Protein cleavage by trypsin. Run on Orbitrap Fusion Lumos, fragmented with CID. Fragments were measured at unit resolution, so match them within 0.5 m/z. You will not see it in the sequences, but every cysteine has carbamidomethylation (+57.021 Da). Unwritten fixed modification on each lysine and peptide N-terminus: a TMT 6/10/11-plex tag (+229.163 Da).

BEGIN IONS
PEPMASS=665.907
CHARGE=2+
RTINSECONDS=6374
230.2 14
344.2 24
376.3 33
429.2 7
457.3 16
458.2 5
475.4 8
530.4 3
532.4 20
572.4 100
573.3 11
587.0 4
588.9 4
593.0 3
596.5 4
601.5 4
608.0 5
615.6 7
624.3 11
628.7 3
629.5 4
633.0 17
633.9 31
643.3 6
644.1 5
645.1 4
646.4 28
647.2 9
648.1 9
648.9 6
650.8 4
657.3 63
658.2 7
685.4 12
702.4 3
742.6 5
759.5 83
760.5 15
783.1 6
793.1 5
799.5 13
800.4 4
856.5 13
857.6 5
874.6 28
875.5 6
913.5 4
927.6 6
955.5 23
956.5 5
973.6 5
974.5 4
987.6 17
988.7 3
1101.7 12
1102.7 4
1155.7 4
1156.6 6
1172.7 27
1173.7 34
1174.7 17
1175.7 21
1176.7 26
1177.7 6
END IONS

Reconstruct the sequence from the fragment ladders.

Precursor record: m/z 665.907 | charge 2+ | neutral mass 1329.799 Da.

y series (read from the C-terminus; start 19.018, water plus a proton):
y1 376.3: +357.3 = K(+229.16)
y2 475.4: +99.1 = V
y3 532.4: +57.0 = G
y4 646.4: +114.0 = N
y5 759.5: +113.1 = L/I
y6 874.6: +115.1 = D
y7 987.6: +113.0 = L/I
Remainder from the last y ion to MH+: 343.2 = N with the terminal +229.16

b series, reading in from the N-terminus, initial value a proton (1.007):
b1 344.2: +343.2 = N with the terminal +229.16
b2 457.3: +113.1 = L/I
b3 572.4: +115.1 = D
b4 685.4: +113.0 = L/I
b5 799.5: +114.1 = N
b6 856.5: +57.0 = G
b7 955.5: +99.0 = V
From the final b ion to the whole peptide (MH+ minus water): 357.3 = K(+229.16)

The peptide NLDINGVK is the match, with a theoretical mass of 1329.802 Da. The ladders do not distinguish L from I.

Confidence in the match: confident
Identified fragments: 572.4 is b3, 759.5 is y5, 657.3 is p-H2O++, 376.3 is y1, 646.4 is y4, 874.6 is y6, 344.2 is b1, 955.5 is b7, 532.4 is y3, 987.6 is y7, 457.3 is b2, 760.5 is y5 13C, 799.5 is b5, 856.5 is b6, 685.4 is b4, 573.3 is b3 13C, 475.4 is y2, 927.6 is a7, 875.5 is y6 13C, 956.5 is b7 13C, 458.2 is b2 13C, 800.4 is b5 13C, 629.5 is y4-NH3, 988.7 is y7 13C